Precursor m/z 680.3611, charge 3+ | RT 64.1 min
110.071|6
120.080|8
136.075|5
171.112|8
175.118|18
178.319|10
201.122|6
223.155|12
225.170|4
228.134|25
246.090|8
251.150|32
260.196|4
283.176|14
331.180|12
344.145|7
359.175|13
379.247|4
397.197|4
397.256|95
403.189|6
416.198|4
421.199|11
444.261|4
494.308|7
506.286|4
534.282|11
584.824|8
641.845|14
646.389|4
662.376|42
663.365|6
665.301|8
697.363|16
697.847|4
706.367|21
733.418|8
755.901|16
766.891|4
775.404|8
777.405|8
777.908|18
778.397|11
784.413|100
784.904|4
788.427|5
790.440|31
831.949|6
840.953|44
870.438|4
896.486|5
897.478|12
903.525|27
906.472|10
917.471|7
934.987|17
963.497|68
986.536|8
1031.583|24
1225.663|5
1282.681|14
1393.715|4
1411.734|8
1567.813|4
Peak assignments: 110.071 = H immonium, 171.112 = b2, 175.118 = y1, 201.122 = SL internal, 228.134 = b3, 246.090 = GGM internal, 331.180 = a4, 359.175 = b4, 584.824 = y11^2+, 641.845 = y13^2+, 646.389 = y6, 697.363 = y14-H2O^2+, 697.847 = y14-NH3^2+, 706.367 = y14^2+, 733.418 = y7, 755.901 = y15^2+, 775.404 = y16-H2O^2+, 784.413 = y16^2+, 790.440 = y8, 831.949 = y17-H2O^2+, 840.953 = y17^2+, 897.478 = y18-H2O^2+, 903.525 = y9, 906.472 = y18^2+, 934.987 = y19^2+, 963.497 = y20^2+, 1031.583 = y10, 1225.663 = y12, 1282.681 = y13, 1411.734 = y14, 1567.813 = y16
Candidates, best first: {"IGGMLGVEGGHQLGSSLSAIR": "medium, 65%", "IGGMLGVEGGHQIGSSLSAIR": "very low, 35%"}
The sequence fits with Ile and with Leu.
Observed mass: 2038.061 Da

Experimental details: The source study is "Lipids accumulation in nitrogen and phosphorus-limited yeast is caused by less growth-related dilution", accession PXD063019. Species listed for the study: Yarrowia lipolytica and Rhodotorula toruloides. The digest was prepared with trypsin. Fragmentation was done with HCD.